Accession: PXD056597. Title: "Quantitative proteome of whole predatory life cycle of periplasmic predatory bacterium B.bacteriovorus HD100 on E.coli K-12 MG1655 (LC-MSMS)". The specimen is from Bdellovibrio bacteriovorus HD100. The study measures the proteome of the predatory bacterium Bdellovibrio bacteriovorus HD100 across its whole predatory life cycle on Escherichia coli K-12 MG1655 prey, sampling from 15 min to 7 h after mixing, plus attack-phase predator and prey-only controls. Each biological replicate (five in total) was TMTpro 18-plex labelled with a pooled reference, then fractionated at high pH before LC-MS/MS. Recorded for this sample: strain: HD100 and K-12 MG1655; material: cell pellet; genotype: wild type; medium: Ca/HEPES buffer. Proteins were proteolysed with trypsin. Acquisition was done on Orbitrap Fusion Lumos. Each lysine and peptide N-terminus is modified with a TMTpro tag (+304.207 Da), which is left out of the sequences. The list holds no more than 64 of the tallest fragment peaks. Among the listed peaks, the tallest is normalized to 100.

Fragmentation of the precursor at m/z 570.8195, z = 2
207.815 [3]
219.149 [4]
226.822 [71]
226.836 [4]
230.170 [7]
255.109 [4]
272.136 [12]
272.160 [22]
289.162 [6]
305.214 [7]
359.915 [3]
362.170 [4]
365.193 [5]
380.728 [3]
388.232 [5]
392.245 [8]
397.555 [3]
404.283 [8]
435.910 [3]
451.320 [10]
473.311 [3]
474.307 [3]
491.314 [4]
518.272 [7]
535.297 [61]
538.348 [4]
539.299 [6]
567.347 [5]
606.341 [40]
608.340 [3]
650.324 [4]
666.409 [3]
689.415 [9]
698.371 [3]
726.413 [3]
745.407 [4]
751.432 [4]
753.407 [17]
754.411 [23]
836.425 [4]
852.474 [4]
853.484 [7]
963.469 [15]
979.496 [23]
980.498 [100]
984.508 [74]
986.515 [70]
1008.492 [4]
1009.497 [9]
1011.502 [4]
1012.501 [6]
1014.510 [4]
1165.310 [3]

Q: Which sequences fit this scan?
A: SVDFVNR (firm)

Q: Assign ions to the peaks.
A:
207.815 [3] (none)
219.149 [4] (none)
226.822 [71] (none)
226.836 [4] (none)
230.170 [7] (none)
255.109 [4] (none)
272.136 [12] (y2-NH3)
272.160 [22] (none)
289.162 [6] (y2)
305.214 [7] (tag ion)
359.915 [3] (none)
362.170 [4] (int VDF)
365.193 [5] (none)
380.728 [3] (none)
388.232 [5] (y3)
392.245 [8] (b1)
397.555 [3] (none)
404.283 [8] (none)
435.910 [3] (none)
451.320 [10] (none)
473.311 [3] (none)
474.307 [3] (none)
491.314 [4] (b2)
518.272 [7] (y4-NH3)
535.297 [61] (y4)
538.348 [4] (none)
539.299 [6] (none)
567.347 [5] (none)
606.341 [40] (b3)
608.340 [3] (none)
650.324 [4] (y5)
666.409 [3] (none)
689.415 [9] (none)
698.371 [3] (none)
726.413 [3] (none)
745.407 [4] (none)
751.432 [4] (none)
753.407 [17] (b4)
754.411 [23] (none)
836.425 [4] (none)
852.474 [4] (b5)
853.484 [7] (none)
963.469 [15] (none)
979.496 [23] (none)
980.498 [100] (none)
984.508 [74] (none)
986.515 [70] (none)
1008.492 [4] (none)
1009.497 [9] (none)
1011.502 [4] (none)
1012.501 [6] (none)
1014.510 [4] (none)
1165.310 [3] (none)

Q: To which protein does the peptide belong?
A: PAS domain-containing protein (Bd3679, Q6MH77), residues 171 to 177.

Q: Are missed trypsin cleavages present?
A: Missed sites: 0.

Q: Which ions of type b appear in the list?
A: b1, b2, b3, b4 and b5.

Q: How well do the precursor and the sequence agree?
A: The calculated m/z equals 570.8203; accordingly, the error equals -1.3 ppm.